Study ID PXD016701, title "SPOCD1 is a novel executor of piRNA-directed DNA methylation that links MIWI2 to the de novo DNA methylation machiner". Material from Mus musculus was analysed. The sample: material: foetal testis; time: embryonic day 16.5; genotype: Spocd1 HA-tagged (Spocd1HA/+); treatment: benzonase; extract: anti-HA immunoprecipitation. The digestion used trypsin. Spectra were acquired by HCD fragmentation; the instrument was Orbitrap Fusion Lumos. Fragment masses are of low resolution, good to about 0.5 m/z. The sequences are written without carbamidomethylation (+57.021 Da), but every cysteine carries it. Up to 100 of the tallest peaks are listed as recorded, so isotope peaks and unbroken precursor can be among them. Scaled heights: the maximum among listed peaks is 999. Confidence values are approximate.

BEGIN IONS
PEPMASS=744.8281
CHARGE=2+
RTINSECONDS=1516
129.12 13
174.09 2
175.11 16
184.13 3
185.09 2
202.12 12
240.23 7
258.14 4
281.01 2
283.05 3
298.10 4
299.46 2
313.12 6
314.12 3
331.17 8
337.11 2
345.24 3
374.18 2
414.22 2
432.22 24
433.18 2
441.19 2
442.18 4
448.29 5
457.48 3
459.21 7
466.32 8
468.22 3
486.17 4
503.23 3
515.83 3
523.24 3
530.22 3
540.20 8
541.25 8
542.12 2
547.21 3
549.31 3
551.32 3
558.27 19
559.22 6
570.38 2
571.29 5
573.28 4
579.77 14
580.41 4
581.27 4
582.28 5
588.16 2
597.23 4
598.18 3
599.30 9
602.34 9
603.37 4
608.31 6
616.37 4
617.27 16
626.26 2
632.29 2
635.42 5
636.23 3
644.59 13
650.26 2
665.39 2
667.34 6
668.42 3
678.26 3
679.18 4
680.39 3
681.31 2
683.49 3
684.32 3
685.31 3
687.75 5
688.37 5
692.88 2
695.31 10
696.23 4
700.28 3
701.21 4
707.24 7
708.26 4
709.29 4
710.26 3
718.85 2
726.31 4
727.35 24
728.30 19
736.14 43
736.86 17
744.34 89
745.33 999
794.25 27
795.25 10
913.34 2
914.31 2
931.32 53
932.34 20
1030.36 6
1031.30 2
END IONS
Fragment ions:
y1 175.11
y3 432.22
y4 547.21
y5 707.24
y6 794.25
y7 931.32
y7²⁺ 466.32
y8 1030.36
y9²⁺ 579.77
y11²⁺ 687.75
b2 202.12
b3 331.17
b4 459.21
b5 558.27
b6 695.31
y3-H2O 414.22
y7-H2O 913.34
y10-H2O²⁺ 635.42
b2-H2O 184.13
b3-H2O 313.12
b4-H2O 441.19
b4-NH3 442.18
b5-H2O 540.20
b5-NH3 541.25
b6-NH3 678.26
a2 174.09
a6 667.34
precursor-H2O²⁺ 736.14
y3 isotope 433.18
b5-NH3 isotope 542.12
b5 isotope 559.22
b6 isotope 696.23
y5 isotope 708.26
y6 isotope 795.25
y7 isotope 932.34
y8 isotope 1031.30
Possible peptides: {"NSEKVHSCDQER": "confident"}
Elemental formula: C57H93N21O24S; Calculated monoisotopic mass: 1487.6423 Da; Error: -0.4 ppm; Explained intensity: 21%; Backbone bonds with an ion: 10 of 11; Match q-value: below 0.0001; Protein match: SPARC-related modular calcium-binding protein 1 (Smoc1, Q8BLY1); Protein's organism: Mus musculus; Order not fixed by the main ion series: Q10-E11